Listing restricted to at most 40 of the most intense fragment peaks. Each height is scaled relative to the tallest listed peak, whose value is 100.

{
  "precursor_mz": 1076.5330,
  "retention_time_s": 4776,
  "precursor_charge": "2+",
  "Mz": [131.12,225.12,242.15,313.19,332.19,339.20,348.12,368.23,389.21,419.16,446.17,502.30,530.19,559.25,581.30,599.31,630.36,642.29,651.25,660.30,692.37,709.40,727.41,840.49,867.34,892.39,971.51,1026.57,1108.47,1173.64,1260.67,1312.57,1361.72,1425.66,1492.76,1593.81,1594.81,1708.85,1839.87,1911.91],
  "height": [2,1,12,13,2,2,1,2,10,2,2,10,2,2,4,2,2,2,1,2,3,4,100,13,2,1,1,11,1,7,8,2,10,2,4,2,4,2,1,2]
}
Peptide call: LQAMDTMTSFWIPQLGGQK
Probability: 99%
Modified residues: none; Monoisotopic mass: 2151.0493 Da; Mass error: +1.0 ppm; Share of listed intensity explained: 90%; Cleavages seen: 15 of 18; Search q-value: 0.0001; Protein: Probable quinol oxidase subunit 2 (qoxA, Q99V36); Residues: 157-175; Organism: Staphylococcus aureus; Measured neutral mass: 2151.051 Da; Order not shown by the fragments: L1-Q2, G17-K19
Assigned peaks:
| m/z | ion |
|---|---|
| 727.41 | y7 |
| 840.49 | y8 |
| 313.19 | b3 |
| 242.15 | b2 |
| 1026.57 | y9 |
| 389.21 | y4 |
| 1361.72 | y12 |
| 502.30 | y5 |
| 1260.67 | y11 |
| 1173.64 | y10 |
| 581.30 | PQLGGQ internal |
| 1492.76 | y13 |
| 642.29 | b6-18 |
| 660.30 | b6 |
| 419.16 | AMDT internal |
| 559.25 | b5 |
| 1708.85 | y15 |
| 339.20 | IPQ internal |
| 332.19 | y3 |
| 1593.81 | y14 |
| 1425.66 | b12 |
| 630.36 | y6 |
| 1312.57 | b11 |
| 446.17 | QAMD internal |
| 892.39 | b8 |
| 348.12 | MDT internal |
| 225.12 | b2-17 |
| 1839.87 | y16 |
| 1108.47 | b10-18 |

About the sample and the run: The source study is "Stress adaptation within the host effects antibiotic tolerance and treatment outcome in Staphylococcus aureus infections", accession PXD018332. The sample material stems from Staphylococcus aureus. Recorded for this sample: extract: insoluble protein fraction, trypsin digest. Peptides were generated by digestion with trypsin. The mass spectrometer used for acquisition was Q Exactive.